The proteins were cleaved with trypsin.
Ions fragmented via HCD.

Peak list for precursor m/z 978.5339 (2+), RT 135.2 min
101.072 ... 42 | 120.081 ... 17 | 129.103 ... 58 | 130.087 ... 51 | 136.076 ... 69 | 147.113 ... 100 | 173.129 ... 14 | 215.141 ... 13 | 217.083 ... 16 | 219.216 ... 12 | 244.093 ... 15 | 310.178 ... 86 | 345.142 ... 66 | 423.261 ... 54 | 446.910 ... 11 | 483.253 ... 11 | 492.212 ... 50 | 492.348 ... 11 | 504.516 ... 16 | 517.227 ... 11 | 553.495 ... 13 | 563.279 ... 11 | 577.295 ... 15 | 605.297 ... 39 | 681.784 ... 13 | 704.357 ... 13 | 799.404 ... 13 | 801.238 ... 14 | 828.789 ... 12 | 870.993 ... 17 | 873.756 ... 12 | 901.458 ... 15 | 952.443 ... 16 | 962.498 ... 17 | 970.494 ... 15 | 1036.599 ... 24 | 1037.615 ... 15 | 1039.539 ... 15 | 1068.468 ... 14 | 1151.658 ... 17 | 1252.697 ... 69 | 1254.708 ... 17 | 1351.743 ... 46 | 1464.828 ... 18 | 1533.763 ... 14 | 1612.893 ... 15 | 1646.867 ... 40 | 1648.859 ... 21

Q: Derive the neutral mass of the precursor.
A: That works out to 1955.053 Da: (m/z − 1.00728) × 2.

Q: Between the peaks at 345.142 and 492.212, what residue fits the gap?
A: Observed difference: 147.070. Matching residue: phenylalanine (F). Residue mass: 147.068.

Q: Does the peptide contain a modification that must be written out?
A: Modifications to report: none.

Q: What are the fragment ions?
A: 147.11 (y(1) +K) | 310.18 (y(2) +Y) | 423.26 (y(3) +L) | 1151.66 (y(10)) | 1252.70 (y(11) +T) | 1351.74 (y(12) +V) | 1464.83 (y(13) +L) | 217.08 (b(2) +TD) | 345.14 (b(3) +Q) | 492.21 (b(4) +F) | 605.30 (b(5) +L) | 704.36 (b(6) +V) | 1646.87 (b(15)) | 129.10 (y(1)-H2O) | 130.09 (y(1)-NH3) | 244.09 (internal DQ) | 101.07 (immonium Q) | 120.08 (immonium F) | 136.08 (immonium Y)

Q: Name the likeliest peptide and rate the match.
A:
* TDQFLVTDSGRTVILYK	very high

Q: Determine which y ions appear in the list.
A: y1, y2, y3, y10, y11, y12 and y13.

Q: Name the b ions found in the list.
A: b2, b3, b4, b5, b6 and b15.

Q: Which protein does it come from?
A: Nucleolar protein 11 (NOL11, Q9H8H0), residues 31 to 47.